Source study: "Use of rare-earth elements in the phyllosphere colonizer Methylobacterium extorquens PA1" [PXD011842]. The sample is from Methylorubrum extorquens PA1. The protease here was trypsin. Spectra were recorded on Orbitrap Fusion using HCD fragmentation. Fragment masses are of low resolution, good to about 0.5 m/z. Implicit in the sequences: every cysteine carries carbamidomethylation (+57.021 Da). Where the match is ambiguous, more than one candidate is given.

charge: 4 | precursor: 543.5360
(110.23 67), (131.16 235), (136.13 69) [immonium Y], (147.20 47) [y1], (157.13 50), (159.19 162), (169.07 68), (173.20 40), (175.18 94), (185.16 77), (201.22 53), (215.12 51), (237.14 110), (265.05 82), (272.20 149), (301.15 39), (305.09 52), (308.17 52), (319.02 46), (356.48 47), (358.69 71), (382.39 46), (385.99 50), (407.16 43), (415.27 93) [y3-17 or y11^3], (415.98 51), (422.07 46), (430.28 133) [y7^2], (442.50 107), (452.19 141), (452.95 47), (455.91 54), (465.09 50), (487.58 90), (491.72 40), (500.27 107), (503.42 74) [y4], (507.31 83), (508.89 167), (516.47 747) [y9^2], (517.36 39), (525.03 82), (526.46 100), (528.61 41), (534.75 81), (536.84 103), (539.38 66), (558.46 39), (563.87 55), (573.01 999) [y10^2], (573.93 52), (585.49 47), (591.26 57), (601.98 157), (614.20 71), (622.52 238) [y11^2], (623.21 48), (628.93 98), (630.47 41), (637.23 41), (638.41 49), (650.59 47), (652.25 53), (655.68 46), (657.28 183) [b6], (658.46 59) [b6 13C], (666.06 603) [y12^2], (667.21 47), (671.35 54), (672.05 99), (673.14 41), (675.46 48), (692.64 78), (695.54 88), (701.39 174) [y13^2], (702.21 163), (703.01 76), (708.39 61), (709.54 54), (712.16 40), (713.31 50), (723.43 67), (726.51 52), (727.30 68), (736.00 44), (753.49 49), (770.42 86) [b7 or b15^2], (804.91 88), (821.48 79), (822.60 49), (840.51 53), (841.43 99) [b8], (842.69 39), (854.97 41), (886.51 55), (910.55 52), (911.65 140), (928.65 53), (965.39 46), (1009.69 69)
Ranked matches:
#1 DYHAGLIASVIGDRAEAERK (secure, 99%)
Modifications: none | Elemental formula: C93H151N29O31 | Precursor error: +0.8 ppm | Bond coverage: 9 of 19 | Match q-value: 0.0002 | Observed mass: 2170.115 Da | Residues whose order the peaks leave open: D1-L6, G12-D13, R14-E16, A17-R19